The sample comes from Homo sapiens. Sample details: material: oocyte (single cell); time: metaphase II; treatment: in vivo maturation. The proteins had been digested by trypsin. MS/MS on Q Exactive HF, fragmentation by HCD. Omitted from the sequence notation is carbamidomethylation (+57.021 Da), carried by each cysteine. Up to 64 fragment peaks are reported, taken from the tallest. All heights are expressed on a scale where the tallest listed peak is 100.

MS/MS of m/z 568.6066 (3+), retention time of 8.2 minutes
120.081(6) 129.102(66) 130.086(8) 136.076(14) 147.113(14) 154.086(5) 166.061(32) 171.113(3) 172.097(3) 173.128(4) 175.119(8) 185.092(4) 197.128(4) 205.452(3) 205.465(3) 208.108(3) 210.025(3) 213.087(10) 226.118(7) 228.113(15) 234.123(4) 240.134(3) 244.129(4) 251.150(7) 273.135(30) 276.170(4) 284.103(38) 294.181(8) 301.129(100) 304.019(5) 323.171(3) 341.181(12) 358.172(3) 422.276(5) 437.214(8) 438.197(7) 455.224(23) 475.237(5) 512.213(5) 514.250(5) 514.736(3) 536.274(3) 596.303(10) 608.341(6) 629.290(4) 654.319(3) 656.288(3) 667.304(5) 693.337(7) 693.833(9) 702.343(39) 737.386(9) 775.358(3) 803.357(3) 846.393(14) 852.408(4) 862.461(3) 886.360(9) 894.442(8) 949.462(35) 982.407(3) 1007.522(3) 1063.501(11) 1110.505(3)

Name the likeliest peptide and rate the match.
#1 YHPDKNPDEGEKFK	99%

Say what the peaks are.
m/z 120.081: immonium F
m/z 129.102: y1-18
m/z 130.086: y1-17
m/z 136.076: immonium Y
m/z 147.113: y1
m/z 185.092: internal-PD-28
m/z 213.087: internal-PD
m/z 244.129: internal-DK
m/z 273.135: a2
m/z 276.170: y2-18
m/z 294.181: y2
m/z 301.129: b2
m/z 341.181: internal-PDK
m/z 358.172: internal-DKN
m/z 422.276: y3
m/z 455.224: internal-PDKN
m/z 475.237: y8^2
m/z 514.250: y13^3
m/z 596.303: y10^2
m/z 608.341: y5
m/z 656.288: internal-PDEGEK
m/z 667.304: internal-PDKNPD
m/z 693.337: y12-18^2
m/z 693.833: y12-17^2
m/z 702.343: y12^2
m/z 737.386: y6
m/z 852.408: p^2
m/z 949.462: y8
m/z 1063.501: y9